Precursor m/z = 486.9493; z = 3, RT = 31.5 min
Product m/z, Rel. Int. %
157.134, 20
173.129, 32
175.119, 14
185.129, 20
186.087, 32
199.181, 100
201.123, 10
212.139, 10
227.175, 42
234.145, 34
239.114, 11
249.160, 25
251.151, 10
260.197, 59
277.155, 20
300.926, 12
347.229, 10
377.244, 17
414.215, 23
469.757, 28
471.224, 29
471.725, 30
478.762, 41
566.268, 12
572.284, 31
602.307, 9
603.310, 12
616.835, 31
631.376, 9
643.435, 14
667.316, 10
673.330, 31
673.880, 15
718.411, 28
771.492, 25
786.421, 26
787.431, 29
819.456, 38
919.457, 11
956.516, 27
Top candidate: IIYIHTSGAGVISK - firm, 99%
Mods: none
Formula: C67H111N17O19
Calculated monoisotopic mass: 1457.8242 Da
Error: +1.3 ppm
Matched intensity: 45%
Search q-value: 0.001
Order not shown by the fragments: Y3-H5, G8-A9, G10-V11, S13-K14
Assignments: 186.09: int. GAG, 199.18: a2, 227.18: b2, 234.15: y2, 347.23: y3, 414.22: int. YIH, 469.76: b9-18^2, 478.76: b9^2, 616.84: y12^2, 631.38: y7, 718.41: y8, 819.46: y9, 956.52: b9

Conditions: The sample: organism: Botrytis cinerea; strain: B05.10; material: mycelium; genotype: wild type; medium: YEPD; extract: anti-lactyllysine enriched tryptic peptides. Proteins were digested with trypsin. Setup: Q Exactive HF, HCD.